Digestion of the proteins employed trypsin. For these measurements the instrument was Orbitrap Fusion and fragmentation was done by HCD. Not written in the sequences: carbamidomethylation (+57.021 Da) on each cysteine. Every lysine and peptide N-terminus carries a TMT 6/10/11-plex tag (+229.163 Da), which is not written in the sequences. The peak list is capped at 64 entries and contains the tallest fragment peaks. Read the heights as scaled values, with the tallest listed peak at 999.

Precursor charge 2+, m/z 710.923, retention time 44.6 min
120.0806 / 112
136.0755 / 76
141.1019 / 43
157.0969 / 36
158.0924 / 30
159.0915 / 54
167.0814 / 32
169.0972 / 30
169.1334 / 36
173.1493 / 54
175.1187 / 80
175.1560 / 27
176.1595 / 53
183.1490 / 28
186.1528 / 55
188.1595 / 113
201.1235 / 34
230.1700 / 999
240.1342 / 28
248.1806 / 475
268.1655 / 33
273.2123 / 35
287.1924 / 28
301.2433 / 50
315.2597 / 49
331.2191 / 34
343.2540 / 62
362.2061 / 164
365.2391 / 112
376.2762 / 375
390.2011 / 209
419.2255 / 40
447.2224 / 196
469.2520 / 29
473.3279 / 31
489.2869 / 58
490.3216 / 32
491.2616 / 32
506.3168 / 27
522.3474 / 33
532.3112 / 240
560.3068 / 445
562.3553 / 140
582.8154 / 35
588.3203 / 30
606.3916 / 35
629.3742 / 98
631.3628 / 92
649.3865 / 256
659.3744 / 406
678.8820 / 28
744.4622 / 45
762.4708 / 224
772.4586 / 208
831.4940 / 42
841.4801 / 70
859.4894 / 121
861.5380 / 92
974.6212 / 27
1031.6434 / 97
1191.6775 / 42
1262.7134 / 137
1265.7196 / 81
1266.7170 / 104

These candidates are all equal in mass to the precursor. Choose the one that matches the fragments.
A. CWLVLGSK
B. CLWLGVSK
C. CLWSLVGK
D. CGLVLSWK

Answer: D
Ion types: b and y; matched: 3 for A, 3 for B, 3 for C and 13 for D.

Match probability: 99%
Labelled peaks:
ion	m/z
y1	376.2762
y2	562.3553
y3	649.3865
y4	762.4708
y5	861.5380
y6	974.6212
y7	1031.6434
b1	390.2011
b2	447.2224
b3	560.3068
b4	659.3744
b5	772.4586
b6	859.4894
y4-H2O	744.4622
b6-H2O	841.4801
a1	362.2061
a2	419.2255
a3	532.3112
a6	831.4940
int(LS)	201.1235
W immonium	159.0915
whole tag	230.1700